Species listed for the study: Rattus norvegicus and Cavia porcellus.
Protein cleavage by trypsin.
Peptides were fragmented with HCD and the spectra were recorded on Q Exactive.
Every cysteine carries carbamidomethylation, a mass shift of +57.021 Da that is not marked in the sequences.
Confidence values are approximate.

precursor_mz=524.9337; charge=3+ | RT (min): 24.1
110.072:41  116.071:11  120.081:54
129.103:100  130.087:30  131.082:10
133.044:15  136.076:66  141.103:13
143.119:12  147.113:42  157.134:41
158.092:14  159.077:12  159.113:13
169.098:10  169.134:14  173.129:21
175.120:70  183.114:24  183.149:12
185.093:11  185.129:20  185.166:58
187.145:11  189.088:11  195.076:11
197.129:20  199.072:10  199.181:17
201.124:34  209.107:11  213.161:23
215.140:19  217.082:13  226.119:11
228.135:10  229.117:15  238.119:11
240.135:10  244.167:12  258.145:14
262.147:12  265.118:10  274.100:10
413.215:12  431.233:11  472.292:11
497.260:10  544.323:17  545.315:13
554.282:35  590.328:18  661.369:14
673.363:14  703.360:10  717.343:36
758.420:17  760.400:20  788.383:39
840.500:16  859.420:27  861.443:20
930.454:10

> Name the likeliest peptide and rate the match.
  IVLDSDAAAYGGHQR (99%)

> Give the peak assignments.
y1 (175.120); y4 (497.260); y5 (554.282); y6 (717.343); y7 (788.383); y8 (859.420); y9 (930.454); b2 (213.161); y1-NH3 (158.092); a2 (185.166); Imm-H (110.072); Imm-Y (136.076)

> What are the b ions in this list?
b2.

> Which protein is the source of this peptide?
1,4-alpha-glucan-branching enzyme (GBE1, H0V7G5, Cavia porcellus), residues 614 to 628.